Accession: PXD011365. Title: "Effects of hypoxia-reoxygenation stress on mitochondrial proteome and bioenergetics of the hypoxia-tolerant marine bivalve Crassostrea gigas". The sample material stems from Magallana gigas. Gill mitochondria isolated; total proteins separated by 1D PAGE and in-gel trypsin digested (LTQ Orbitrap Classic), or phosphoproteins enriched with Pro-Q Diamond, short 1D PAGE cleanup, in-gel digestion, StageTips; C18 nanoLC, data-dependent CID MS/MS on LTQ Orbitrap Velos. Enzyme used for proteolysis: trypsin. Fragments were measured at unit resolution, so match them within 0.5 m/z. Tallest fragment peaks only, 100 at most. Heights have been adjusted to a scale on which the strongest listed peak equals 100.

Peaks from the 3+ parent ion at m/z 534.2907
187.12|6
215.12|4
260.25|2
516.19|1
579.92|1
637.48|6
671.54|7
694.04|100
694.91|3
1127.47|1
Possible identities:
1. TILDEYLHLQDIK (fairly confident, 90%)
Precursor mass error: -0.3 ppm; Explained intensity: 95%; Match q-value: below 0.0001; Measured neutral mass: 1599.850 Da; Residues whose order the peaks leave open: T1-I2, D4-D11, I12-K13
Explained peaks: y2+ 260.25, y10++ 637.48, y11++ 694.04, b2+ 215.12, b11++ 671.54, a2+ 187.12